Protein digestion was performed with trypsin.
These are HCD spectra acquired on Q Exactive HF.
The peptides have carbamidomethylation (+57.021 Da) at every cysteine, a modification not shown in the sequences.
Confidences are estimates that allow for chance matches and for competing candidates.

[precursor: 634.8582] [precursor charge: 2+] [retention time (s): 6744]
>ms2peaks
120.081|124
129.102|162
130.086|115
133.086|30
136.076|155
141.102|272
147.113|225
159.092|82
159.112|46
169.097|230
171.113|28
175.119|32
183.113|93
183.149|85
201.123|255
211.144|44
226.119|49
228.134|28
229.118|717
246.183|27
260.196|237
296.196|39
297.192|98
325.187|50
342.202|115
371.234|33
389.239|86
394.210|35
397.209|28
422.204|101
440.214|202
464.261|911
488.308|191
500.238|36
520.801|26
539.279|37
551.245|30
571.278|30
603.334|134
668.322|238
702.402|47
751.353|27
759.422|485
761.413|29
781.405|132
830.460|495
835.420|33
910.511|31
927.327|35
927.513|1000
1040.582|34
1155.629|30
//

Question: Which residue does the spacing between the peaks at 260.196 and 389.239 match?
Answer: The gap equals 129.043 and corresponds to glutamate (E), which has a residue mass of 129.043.

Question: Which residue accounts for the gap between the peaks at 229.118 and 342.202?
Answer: They sit 113.084 apart, and that matches leucine or isoleucine (L/I) (residue mass 113.084).

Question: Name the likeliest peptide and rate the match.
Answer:
  LDLPAGVDVEIK	very strong, 99%

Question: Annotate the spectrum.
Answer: y_1-H2O (129.102), y_1-NH3 (130.086), int PA-CO (141.102), y_1 (147.113), int PA (169.097), int LP-CO (183.149), a_2 (201.123), int LP (211.144), int PAG (226.119), int AGV (228.134), b_2 (229.118), y_2 (260.196), int PAGV (325.187), b_3 (342.202), y_3 (389.239), int DLPA (397.209), int PAGVD (440.214), y_9++ (464.261), y_4 (488.308), y_10++ (520.801), int PAGVDV (539.279), y_5 (603.334), y_6 (702.402), y_7 (759.422), b_8 (781.405), y_8 (830.460), y_9 (927.513), y_11 (1155.629)